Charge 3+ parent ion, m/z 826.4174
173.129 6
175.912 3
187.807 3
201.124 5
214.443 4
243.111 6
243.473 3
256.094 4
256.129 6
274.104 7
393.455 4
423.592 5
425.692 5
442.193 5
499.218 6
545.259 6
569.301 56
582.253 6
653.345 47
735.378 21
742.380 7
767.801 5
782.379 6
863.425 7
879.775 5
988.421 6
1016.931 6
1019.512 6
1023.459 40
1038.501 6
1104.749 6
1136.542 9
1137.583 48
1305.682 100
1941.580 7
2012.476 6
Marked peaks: {"742.380": "y6+", "1137.583": "y10+", "569.301": "y10++", "1305.682": "y12+ +PA", "653.345": "y12++", "735.378": "y22+++", "274.104": "b3+ +GDT", "442.193": "b5+ +PA", "256.094": "b3-H2O+", "582.253": "b7-H2O+", "173.129": "internal LS-CO", "201.124": "internal LS", "256.129": "internal PAS", "499.218": "internal PASAGD"}
Best hit: GDTPASAGDTLSVPAPAVQHEDTIK - weak, 60%

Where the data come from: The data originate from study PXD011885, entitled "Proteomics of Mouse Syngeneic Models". Taxonomy: Mus musculus. Conditions of this sample: strain: EL4; tumor type: T cell lymphoma; extract: membrane-enriched fraction. Proteolysis: trypsin. Instrument = Q Exactive; fragmentation = HCD.